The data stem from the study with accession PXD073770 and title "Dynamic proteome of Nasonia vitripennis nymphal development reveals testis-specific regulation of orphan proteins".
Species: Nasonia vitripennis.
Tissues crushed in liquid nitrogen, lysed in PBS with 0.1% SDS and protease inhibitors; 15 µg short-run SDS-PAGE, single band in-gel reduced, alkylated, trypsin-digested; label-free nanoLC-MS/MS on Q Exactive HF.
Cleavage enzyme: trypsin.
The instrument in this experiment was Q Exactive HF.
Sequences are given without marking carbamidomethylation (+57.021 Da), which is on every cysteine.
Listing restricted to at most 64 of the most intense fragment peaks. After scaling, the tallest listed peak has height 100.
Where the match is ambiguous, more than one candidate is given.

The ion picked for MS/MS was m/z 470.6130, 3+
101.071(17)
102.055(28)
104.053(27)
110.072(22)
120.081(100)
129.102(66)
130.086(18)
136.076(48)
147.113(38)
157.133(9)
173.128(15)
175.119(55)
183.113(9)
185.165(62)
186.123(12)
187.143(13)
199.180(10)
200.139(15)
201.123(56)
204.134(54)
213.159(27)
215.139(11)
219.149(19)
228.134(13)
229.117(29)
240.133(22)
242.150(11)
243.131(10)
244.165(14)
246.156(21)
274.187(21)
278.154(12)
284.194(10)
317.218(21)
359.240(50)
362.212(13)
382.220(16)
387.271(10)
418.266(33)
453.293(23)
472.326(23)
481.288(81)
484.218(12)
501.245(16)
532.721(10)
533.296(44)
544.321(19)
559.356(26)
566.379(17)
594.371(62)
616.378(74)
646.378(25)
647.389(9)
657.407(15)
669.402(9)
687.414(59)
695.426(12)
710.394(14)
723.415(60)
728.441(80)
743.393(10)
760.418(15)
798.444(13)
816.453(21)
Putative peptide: RPGAVLEAGSLIAR, 99%
Formula: C61H108N20O18; Calculated monoisotopic mass: 1408.8150 Da; Mass error: +1.5 ppm; Share of listed intensity explained: 38%; Backbone bonds with an ion: 10 of 13; Observed mass: 1408.817 Da; Order not shown by the fragments: R1-A4
Fragment matches: 175.119 y1; 246.156 y2; 359.240 y3; 472.326 y4; 559.356 y5; 616.378 y6; 687.414 y7; 816.453 y8; 382.220 b4; 481.288 b5; 594.371 b6; 723.415 b7; 362.212 b7²⁺; 669.402 y7-H2O; 798.444 y8-H2O; 453.293 a5; 566.379 a6; 228.134 internal GAV; 284.194 internal AVL; 102.055 E immonium
Likely co-fragmented peptide: QKFNMNLDTLGK (3+, m/z 470.25): 147.113 y1; 204.134 y2; 317.218 y3; 418.266 y4; 533.296 y5; 646.378 y6; 760.418 y7